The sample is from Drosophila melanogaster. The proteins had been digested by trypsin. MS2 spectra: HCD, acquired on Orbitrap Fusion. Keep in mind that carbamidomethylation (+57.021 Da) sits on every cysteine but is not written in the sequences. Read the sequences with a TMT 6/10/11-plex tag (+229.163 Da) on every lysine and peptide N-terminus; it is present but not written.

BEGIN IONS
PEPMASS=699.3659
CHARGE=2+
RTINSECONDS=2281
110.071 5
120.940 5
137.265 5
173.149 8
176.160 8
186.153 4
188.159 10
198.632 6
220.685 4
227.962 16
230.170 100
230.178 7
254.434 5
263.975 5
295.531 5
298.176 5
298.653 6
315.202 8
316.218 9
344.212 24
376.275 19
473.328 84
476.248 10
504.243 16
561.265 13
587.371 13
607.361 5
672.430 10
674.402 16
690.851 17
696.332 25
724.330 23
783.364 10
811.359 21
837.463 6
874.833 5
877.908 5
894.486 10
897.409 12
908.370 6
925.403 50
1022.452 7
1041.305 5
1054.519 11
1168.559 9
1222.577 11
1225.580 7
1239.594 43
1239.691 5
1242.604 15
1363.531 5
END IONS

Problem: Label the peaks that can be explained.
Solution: y1 at 376.275; y2 at 473.328; y3 at 587.371; y4 at 674.402; y5 at 837.463; y6 at 894.486; y7 at 1054.519; b1 at 344.212; b2 at 504.243; b3 at 561.265; b4 at 724.330; b5 at 811.359; b6 at 925.403; b7 at 1022.452; b6-NH3 at 908.370; a1 at 316.218; a2 at 476.248; a4 at 696.332; a5 at 783.364; a6 at 897.409; precursor-NH3^2 at 690.851; tag ion at 230.170

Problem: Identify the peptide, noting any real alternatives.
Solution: NCGYSNPK 99%

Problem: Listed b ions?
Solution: b1, b2, b3, b4, b5, b6 and b7.